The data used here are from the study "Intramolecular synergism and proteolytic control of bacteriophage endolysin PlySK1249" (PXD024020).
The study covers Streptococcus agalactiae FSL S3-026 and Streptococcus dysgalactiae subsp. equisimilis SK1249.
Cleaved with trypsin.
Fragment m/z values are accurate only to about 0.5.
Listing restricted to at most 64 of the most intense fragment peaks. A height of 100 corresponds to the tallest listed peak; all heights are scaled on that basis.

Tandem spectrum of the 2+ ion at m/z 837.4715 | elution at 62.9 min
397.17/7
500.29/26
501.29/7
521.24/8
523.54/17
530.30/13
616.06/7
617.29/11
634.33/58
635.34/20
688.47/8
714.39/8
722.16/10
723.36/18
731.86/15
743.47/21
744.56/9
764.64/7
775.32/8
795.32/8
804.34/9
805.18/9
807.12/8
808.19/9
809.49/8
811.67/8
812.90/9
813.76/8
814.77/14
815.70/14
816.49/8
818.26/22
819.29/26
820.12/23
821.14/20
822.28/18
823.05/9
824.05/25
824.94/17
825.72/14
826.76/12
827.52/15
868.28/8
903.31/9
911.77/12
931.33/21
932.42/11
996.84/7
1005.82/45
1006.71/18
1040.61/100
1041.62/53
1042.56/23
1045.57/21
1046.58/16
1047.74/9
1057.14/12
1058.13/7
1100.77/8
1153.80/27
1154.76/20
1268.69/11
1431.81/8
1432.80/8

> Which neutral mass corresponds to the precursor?
1672.928 Da, found by subtracting 1.00728 from the m/z and multiplying the difference by 2.

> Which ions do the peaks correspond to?
521.24	b4
617.29	b5-NH3
634.33	b5
635.34	b5 isotope
714.39	b6-NH3
743.47	y7
744.56	y7 isotope
764.64	b14²⁺
931.33	b8
932.42	b8 isotope
1040.61	y10
1041.62	y10 isotope
1153.80	y11
1154.76	y11 isotope
1268.69	y12
1431.81	y13
1432.80	y13 isotope

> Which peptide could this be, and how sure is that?
NKYDIPTVPGLMVVK (99%)

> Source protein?
Transport accessory protein (AX245_10360, R4ZCP8, Streptococcus agalactiae), residues 78 to 92 (other genes whose proteins hold it: 1).

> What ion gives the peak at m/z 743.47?
For m/z 743.47, the assignment is y7: the last 7 residues (PGLMVVK), charge 1+.